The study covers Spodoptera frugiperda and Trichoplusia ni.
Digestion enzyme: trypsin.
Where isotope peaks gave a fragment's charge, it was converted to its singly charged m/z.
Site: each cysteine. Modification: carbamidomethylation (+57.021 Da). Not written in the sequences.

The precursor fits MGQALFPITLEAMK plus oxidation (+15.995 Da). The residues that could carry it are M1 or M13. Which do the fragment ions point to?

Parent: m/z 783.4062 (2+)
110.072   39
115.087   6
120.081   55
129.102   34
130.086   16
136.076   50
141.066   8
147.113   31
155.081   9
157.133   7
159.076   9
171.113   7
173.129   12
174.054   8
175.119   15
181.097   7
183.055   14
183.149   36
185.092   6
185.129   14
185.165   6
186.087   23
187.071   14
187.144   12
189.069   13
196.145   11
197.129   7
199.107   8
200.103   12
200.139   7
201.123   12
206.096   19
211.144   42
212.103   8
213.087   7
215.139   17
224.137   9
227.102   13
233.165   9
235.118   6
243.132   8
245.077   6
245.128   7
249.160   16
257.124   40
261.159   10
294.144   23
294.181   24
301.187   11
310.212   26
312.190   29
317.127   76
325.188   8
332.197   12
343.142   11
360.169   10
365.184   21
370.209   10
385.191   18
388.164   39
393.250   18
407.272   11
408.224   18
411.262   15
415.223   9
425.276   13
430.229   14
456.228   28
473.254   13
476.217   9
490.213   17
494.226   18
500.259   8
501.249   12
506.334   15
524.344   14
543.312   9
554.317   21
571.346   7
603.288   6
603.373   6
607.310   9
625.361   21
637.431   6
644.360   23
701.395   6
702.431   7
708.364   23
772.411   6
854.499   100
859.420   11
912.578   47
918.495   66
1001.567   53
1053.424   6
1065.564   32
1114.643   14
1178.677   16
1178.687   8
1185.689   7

b3 at 317.127, b4 at 388.164 and y8 at 918.495 will fit M13 but will not fit M1. M13 bears the modification, and the peptide is MGQALFPITLEAM(+15.99)K.

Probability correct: 99%
Explained peaks:
y1 147.113
y2 294.144
y3 365.184
y4 494.226
y5 607.310
y6 708.364
y8 918.495
y9 1065.564
b2 189.069
b3 317.127
b4 388.164
b5 501.249
y1-H2O 129.102
y1-NH3 130.086
y3-CH4SO 301.187
y4-CH4SO 430.229
y4-H2O 476.217
y5-CH4SO 543.312
y6-CH4SO 644.360
y8-CH4SO 854.499
y9-CH4SO 1001.567
y10-CH4SO 1114.643
y11-CH4SO 1185.689
a4 360.169
a5 473.254
int GQA 257.124
int PIT-H2O 294.181
int PIT 312.190
int ALF 332.197
int GQAL 370.209
int PITL 425.276
int PITLE 554.317
Imm-F 120.081